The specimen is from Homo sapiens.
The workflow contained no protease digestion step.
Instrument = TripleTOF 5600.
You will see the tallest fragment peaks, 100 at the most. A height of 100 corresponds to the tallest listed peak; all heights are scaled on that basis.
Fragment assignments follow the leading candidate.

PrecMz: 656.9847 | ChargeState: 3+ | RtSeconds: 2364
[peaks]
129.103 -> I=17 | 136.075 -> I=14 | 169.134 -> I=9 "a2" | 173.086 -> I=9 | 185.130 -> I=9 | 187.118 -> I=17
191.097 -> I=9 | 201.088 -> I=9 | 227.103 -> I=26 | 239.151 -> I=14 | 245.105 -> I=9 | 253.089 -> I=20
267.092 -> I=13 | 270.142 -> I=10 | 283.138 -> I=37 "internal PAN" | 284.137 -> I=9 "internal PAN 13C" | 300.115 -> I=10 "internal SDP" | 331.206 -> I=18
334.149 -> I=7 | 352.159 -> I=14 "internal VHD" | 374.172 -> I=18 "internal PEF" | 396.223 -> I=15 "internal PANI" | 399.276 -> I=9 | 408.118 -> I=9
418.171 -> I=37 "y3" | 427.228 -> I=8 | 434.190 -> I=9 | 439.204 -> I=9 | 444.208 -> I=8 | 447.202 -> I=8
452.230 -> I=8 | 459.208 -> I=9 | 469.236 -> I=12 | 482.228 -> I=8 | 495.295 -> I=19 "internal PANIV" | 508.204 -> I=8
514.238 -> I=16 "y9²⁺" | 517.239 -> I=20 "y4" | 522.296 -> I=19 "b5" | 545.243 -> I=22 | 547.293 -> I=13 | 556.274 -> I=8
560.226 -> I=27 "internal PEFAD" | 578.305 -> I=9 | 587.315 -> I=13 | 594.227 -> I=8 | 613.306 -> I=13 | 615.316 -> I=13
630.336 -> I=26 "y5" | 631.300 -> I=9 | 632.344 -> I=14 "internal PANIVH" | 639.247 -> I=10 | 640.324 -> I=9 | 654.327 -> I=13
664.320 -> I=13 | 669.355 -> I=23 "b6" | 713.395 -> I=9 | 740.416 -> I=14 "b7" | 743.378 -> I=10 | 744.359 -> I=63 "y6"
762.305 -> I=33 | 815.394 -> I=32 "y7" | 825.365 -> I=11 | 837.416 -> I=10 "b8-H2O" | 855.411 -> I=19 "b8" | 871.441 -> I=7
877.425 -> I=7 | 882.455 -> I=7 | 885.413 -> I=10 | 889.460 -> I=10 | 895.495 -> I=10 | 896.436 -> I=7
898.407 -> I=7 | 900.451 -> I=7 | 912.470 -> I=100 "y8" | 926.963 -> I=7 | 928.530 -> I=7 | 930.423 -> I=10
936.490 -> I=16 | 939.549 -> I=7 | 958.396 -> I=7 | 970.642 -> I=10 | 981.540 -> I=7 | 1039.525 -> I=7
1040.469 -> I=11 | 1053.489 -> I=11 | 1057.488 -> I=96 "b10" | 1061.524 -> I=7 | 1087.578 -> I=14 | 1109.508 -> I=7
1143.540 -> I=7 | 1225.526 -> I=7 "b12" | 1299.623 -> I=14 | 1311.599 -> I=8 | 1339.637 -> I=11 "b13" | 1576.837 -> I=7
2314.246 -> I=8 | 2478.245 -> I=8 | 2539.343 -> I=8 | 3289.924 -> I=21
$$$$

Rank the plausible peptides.
VPVPEFADSDPANIVHDF
Match confidence: high